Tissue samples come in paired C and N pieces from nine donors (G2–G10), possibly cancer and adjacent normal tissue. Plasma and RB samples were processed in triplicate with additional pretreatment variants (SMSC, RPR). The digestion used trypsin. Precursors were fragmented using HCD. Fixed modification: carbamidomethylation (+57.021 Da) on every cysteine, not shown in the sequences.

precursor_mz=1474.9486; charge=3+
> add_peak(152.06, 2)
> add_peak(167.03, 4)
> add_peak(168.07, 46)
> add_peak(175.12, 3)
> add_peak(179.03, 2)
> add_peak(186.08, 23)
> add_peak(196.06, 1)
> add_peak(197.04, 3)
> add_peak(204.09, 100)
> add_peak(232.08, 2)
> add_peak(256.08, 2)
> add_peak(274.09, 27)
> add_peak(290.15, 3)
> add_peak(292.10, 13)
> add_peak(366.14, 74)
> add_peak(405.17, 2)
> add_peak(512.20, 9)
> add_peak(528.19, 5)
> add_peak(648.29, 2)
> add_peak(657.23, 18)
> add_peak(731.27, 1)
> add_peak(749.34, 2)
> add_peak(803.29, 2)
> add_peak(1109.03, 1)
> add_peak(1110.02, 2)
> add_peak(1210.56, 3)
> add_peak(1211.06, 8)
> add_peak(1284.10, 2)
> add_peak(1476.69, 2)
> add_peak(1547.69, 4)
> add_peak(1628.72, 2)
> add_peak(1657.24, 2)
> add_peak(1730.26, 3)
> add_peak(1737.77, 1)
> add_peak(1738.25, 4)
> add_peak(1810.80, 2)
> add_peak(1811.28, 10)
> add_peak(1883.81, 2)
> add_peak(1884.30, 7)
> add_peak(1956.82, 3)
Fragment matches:
175.12  y1 +R
290.15  y2 +D
405.17  y3 +D
648.29  y6 +GSV
749.34  y7 +T
168.07  oxonium HexNAc-2H2O
186.08  oxonium HexNAc-H2O
204.09  oxonium HexNAc
274.09  oxonium NeuAc-H2O
292.10  oxonium NeuAc
366.14  oxonium HexHexNAc
512.20  oxonium HexHexNAcFuc
528.19  oxonium Hex2HexNAc
657.23  oxonium HexHexNAcNeuAc
1109.03  Y0++
1210.56  Y1++
1211.06  Y1++ isotope
Assignment: SLGSGGSVSQLFSNFTGSVDDR with an N-glycan of about 2206 Da, composition not settled
Confidence: high
Not ruled out: -
Neutral mass: 4421.824 Da